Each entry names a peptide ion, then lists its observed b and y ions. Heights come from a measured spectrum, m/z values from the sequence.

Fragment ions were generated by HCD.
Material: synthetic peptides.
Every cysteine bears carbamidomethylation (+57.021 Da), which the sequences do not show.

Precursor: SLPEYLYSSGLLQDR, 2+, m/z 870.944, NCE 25
175.119 ... 194 (y(1))
201.123 ... 244 (b(2))
290.146 ... 266 (y(2))
298.176 ... 72 (b(3))
418.204 ... 472 (y(3))
427.219 ... 173 (b(4))
519.764 ... 11 (y(9)++)
531.289 ... 529 (y(4))
576.306 ... 16 (y(10)++)
590.282 ... 392 (b(5))
644.373 ... 195 (y(5))
657.838 ... 109 (y(11)++)
701.394 ... 857 (y(6))
703.366 ... 380 (b(6))
722.359 ... 14 (y(12)++)
770.886 ... 10000 (y(13)++)
788.426 ... 948 (y(7))
827.428 ... 86 (y(14)++)
866.429 ... 157 (b(7))
875.458 ... 2206 (y(8))
953.461 ... 59 (b(8))
1038.521 ... 2646 (y(9))
1040.494 ... 29 (b(9))
1097.515 ... 46 (b(10))
1151.605 ... 1156 (y(10))
1210.599 ... 53 (b(11))
1314.669 ... 835 (y(11))
1323.683 ... 29 (b(12))
1443.711 ... 208 (y(12))
1451.742 ... 21 (b(13))
1540.764 ... 522 (y(13))

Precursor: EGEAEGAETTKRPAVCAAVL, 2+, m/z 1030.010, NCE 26
316.114 ... 367 (b(3))
387.151 ... 343 (b(4))
516.194 ... 573 (b(5))
533.275 ... 221 (y(5))
573.215 ... 223 (b(6))
644.252 ... 560 (b(7))
763.876 ... 231 (b(15)++)
772.417 ... 1311 (y(15)++)
773.295 ... 437 (b(8))
800.433 ... 1039 (y(8))
836.938 ... 674 (y(16)++)
843.891 ... 403 (b(16)++)
872.457 ... 1344 (y(17)++)
874.342 ... 295 (b(9))
879.410 ... 1212 (b(17)++)
914.928 ... 5015 (b(18)++)
936.978 ... 397 (y(18)++)
956.535 ... 1058 (y(9))
964.463 ... 10000 (b(19)++)
965.489 ... 1127 (y(19)++)
975.390 ... 204 (b(10))
1084.630 ... 367 (y(10))
1103.485 ... 232 (b(11))
1185.677 ... 563 (y(11))
1259.586 ... 1285 (b(12))
1286.725 ... 772 (y(12))
1415.767 ... 696 (y(13))
1427.676 ... 170 (b(14))
1486.805 ... 252 (y(14))
1526.745 ... 499 (b(15))
1543.826 ... 840 (y(15))
1672.869 ... 349 (y(16))

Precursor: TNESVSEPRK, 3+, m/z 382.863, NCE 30
147.113 ... 944 (y(1))
200.637 ... 1744 (y(3)++)
216.098 ... 2917 (b(2))
308.674 ... 860 (y(5)++)
358.208 ... 1924 (y(6)++)
400.267 ... 9585 (y(3))
401.725 ... 928 (y(7)++)
466.246 ... 864 (y(8)++)
529.309 ... 817 (y(4))
616.341 ... 10000 (y(5))
715.410 ... 2229 (y(6))
802.442 ... 2311 (y(7))

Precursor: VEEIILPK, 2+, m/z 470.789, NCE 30
147.113 ... 2874 (y(1))
229.118 ... 7729 (b(2))
244.166 ... 7983 (y(2))
357.250 ... 3240 (y(3))
358.161 ... 2441 (b(3))
470.334 ... 10000 (y(4))
583.418 ... 2064 (y(5))
712.460 ... 9453 (y(6))
841.503 ... 5078 (y(7))